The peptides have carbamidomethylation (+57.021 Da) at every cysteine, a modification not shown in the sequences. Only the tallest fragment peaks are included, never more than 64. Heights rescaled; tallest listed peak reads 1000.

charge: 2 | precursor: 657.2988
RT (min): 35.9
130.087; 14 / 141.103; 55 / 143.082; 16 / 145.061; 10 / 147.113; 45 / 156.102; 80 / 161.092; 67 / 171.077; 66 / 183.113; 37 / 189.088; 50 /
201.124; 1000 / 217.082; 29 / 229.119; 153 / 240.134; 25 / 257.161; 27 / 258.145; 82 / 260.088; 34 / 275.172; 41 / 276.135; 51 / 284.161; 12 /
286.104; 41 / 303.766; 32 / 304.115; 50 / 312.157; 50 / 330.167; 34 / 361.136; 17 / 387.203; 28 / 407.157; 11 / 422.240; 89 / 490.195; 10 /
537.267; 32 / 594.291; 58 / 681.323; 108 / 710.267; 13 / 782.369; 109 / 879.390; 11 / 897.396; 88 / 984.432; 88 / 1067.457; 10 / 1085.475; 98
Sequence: DITSDTSGDFQK [99%]
Modified residues: none
Molecular formula: C54H84N14O24
Error: +3.6 ppm
Explained intensity: 89%
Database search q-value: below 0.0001
Residues whose order the peaks leave open: D1-I2
Explained peaks:
| m/z | ion |
|---|---|
| 147.113 | y1 |
| 275.172 | y2 |
| 422.240 | y3 |
| 537.267 | y4 |
| 594.291 | y5 |
| 681.323 | y6 |
| 782.369 | y7 |
| 897.396 | y8 |
| 984.432 | y9 |
| 1085.475 | y10 |
| 229.119 | b2 |
| 330.167 | b3 |
| 130.087 | y1-NH3 |
| 257.161 | y2-H2O |
| 258.145 | y2-NH3 |
| 879.390 | y8-H2O |
| 1067.457 | y10-H2O |
| 312.157 | b3-H2O |
| 201.124 | a2 |
| 145.061 | int SG |
| 161.092 | int TS-CO |
| 171.077 | int TS-H2O |
| 189.088 | int TS |
| 217.082 | int DT |
| 260.088 | int SGD |
| 276.135 | int FQ |
| 286.104 | int TSD-H2O |
| 304.115 | int TSD |
| 361.136 | int DTSG |
| 407.157 | int SGDF |

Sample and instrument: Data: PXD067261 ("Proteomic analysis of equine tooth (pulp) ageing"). The sample was sourced from Equus caballus. Recorded for this sample: material: dental pulp of cheek tooth; extract: guanidine hydrochloride extract. Digest: trypsin. The experiment used Q Exactive HF as its mass spectrometer.